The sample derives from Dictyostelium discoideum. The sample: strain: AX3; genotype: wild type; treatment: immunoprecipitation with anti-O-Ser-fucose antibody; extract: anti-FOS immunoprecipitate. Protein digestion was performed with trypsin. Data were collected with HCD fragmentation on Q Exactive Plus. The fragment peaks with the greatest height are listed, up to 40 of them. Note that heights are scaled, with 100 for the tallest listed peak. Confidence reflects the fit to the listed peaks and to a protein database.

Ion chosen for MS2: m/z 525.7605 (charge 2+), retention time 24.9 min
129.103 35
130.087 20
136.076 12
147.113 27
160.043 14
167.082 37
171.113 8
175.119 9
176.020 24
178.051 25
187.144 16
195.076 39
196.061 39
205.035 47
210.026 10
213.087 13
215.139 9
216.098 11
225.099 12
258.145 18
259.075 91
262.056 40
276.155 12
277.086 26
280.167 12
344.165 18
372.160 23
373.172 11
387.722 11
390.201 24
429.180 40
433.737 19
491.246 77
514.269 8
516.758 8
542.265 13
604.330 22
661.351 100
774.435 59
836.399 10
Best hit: EM(ox)IGLTNEK (0.99)
Modifications: oxidation on M2; Elemental formula: C43H75N11O17S; Mass error: +0.1 ppm; Explained intensity: 64%; Cleavages seen: 7 of 8; Source protein: Uncharacterized protein DDB_G0290685 (DDB_G0290685, Q54G14); Location: 52-60; Organism: Dictyostelium discoideum; Order taken from the database: E1-M2
Ions assigned:
147.113	y1
276.155	y2
390.201	y3
491.246	y4
604.330	y5
661.351	y6
774.435	y7
387.722	y7(2+)
277.086	b2
129.103	y1-H2O
130.087	y1-NH3
258.145	y2-H2O
373.172	y3-NH3
213.087	b2-CH4SO
259.075	b2-H2O
372.160	b3-H2O
429.180	b4-H2O
542.265	b5-H2O
516.758	parent-H2O(2+)
171.113	IG internal
187.144	LT-CO internal
215.139	LT internal
216.098	TN internal